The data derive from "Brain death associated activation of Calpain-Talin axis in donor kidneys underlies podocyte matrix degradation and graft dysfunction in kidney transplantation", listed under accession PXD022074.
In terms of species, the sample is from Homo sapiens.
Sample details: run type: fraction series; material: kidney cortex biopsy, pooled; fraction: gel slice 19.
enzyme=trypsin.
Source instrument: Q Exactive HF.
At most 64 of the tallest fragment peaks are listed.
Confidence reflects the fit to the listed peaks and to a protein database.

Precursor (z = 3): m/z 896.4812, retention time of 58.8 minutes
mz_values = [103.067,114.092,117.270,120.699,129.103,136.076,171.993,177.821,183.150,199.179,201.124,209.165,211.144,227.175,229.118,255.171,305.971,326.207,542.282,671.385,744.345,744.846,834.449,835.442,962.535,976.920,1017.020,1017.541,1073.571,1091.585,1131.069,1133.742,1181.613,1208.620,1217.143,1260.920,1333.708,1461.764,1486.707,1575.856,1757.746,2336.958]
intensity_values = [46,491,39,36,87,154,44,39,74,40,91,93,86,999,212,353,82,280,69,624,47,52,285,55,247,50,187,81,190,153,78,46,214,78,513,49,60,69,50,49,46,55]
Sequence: (ac)-VIATDINESKLQELEKYPGIQTR (30%)
Fragment matches:
y6: 671.39
y7: 834.45
y8: 962.54
y9: 1091.59
y11: 1333.71
y12: 1461.76
y17++: 1017.02
y18++: 1073.57
y20++: 1181.61
y21++: 1217.14
b2: 255.17
b3: 326.21
b5: 542.28
y21-NH3++: 1208.62
a1: 114.09
a2: 227.18
internal-DI-CO: 201.12
internal-DI: 229.12
imm Y: 136.08